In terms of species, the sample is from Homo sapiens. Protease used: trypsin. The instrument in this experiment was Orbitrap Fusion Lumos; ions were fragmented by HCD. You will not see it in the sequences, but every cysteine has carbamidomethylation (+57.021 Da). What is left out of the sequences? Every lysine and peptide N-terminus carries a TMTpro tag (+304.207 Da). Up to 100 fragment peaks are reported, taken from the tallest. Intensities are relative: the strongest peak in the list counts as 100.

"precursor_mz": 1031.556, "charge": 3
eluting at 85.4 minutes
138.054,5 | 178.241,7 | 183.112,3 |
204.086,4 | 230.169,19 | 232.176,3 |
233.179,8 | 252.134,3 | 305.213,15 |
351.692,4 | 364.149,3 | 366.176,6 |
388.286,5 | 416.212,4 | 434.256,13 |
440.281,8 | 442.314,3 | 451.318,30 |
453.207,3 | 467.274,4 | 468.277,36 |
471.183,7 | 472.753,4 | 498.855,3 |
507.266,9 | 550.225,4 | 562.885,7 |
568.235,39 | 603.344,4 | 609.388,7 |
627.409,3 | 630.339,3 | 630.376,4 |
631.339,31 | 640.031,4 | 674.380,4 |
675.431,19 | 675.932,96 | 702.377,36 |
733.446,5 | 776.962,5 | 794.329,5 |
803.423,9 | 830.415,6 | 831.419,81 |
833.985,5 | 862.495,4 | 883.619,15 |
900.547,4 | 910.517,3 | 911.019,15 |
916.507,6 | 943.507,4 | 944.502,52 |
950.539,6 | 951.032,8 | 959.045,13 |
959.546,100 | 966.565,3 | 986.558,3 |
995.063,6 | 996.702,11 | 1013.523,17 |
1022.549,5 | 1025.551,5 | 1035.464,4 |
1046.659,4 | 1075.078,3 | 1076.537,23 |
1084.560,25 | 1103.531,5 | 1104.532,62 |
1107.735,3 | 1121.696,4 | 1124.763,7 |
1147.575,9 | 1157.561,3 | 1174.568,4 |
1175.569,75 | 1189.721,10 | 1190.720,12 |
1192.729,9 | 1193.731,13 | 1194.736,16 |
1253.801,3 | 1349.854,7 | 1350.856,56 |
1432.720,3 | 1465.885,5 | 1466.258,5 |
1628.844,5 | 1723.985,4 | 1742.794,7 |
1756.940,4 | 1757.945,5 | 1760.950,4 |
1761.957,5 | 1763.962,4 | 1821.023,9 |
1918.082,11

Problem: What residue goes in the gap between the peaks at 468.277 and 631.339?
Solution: Gap: 163.062 | Match: tyrosine (Y) | Residue mass: 163.063

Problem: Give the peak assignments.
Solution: 451.318 [y1]; 883.619 [y2]; 442.314 [y2++]; 996.702 [y3]; 498.855 [y3++]; 1124.763 [y4]; 562.885 [y4++]; 1253.801 [y5]; 627.409 [y5++]; 1350.856 [y6]; 675.932 [y6++]; 1465.885 [y7]; 733.446 [y7++]; 776.962 [y8++]; 833.985 [y9++]; 1723.985 [y10]; 862.495 [y10++]; 1821.023 [y11]; 911.019 [y11++]; 1918.082 [y12]; 959.546 [y12++]; 995.063 [y13++]; 1075.078 [y14++]; 468.277 [b1]; 631.339 [b2]; 702.377 [b3]; 831.419 [b4]; 944.502 [b5]; 1104.532 [b6]; 1175.569 [b7]; 1742.794 [b13]; 1107.735 [y4-NH3]; 950.539 [y12-H2O++]; 951.032 [y12-NH3++]; 986.558 [y13-NH3++]; 1157.561 [b7-H2O]; 440.281 [a1]; 603.344 [a2]; 674.380 [a3]; 803.423 [a4]; 916.507 [a5]; 1076.537 [a6]; 1147.575 [a7]; 1025.551 [precursor-H2O+++]; 252.134 [int PPG]; 364.149 [int YAE]; 366.176 [int PPGN]; 453.207 [int PPGNS]; 471.183 [int PGNSD]; 568.235 [int PPGNSD]; 900.547 [int PEQLK]; 305.213 [cleaved tag]

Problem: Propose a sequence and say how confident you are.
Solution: YYAELCAPPGNSDPEQLKK
Assignment confidence: 0.99

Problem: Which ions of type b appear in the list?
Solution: b1, b2, b3, b4, b5, b6, b7 and b13.

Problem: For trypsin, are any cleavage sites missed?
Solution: 1 altogether: after K18.

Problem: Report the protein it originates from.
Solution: Phosphopentomutase (PGM2, Q96G03), residues 568 to 586.